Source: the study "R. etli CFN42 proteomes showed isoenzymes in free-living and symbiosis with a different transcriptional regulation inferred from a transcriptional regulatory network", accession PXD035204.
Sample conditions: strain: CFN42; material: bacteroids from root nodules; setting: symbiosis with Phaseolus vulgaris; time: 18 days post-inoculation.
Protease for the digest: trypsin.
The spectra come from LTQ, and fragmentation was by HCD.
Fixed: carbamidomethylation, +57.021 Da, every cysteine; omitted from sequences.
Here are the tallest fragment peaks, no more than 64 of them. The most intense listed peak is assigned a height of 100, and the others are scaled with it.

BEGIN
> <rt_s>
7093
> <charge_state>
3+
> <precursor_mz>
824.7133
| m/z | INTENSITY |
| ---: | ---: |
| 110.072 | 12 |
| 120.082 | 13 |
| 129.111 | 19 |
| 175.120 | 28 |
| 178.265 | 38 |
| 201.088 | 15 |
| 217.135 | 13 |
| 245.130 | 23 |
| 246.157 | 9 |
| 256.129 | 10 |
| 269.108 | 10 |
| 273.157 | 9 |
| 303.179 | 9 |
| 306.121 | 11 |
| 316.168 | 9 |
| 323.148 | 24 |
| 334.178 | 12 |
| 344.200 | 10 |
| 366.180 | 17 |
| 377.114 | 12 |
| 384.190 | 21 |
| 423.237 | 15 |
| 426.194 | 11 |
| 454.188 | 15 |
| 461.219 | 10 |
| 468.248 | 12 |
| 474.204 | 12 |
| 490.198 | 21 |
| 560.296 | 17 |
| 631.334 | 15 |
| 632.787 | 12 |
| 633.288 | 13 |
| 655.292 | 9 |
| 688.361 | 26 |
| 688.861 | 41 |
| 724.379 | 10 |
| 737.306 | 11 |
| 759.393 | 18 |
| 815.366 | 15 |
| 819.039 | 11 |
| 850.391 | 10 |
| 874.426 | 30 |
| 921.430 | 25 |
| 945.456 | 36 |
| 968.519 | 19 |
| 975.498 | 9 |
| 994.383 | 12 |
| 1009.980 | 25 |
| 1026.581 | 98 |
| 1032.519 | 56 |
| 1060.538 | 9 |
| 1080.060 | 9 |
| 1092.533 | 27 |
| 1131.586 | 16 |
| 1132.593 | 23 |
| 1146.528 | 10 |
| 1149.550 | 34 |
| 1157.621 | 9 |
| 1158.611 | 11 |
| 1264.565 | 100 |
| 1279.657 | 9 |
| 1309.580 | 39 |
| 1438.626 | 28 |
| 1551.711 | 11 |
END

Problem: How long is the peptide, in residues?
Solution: Peptide length = 22 residues.

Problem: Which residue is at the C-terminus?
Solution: Arginine, R.

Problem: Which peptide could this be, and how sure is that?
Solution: QGHMPADIALECGFADQAHFTR
Assignment confidence: 99%

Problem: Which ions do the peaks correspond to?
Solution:
175.120	y1
423.237	y3
560.296	y4
631.334	y5
316.168	y5^2
759.393	y6
874.426	y7
945.456	y8
1092.533	y9
1149.550	y10
1309.580	y11
655.292	y11^2
1438.626	y12
1551.711	y13
1009.980	y18^2
323.148	b3
454.188	b4
737.306	b7
850.391	b8
921.430	b9
461.219	b9^2
306.121	b3-NH3
1146.528	b11-NH3
426.194	a4
819.039	parent-NH3^3
468.248	int. PADIA
474.204	int. ALEC
110.072	H immonium
120.082	F immonium

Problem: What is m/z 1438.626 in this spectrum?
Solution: For m/z 1438.626, the assignment is y12: the last 12 residues (ECGFADQAHFTR), charge 1+.

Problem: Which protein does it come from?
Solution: Probable transcriptional regulator protein, AraC family (RHE_CH01433, Q2KAA0), residues 236 to 257.

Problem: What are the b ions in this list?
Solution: b3, b4, b7, b8 and b9.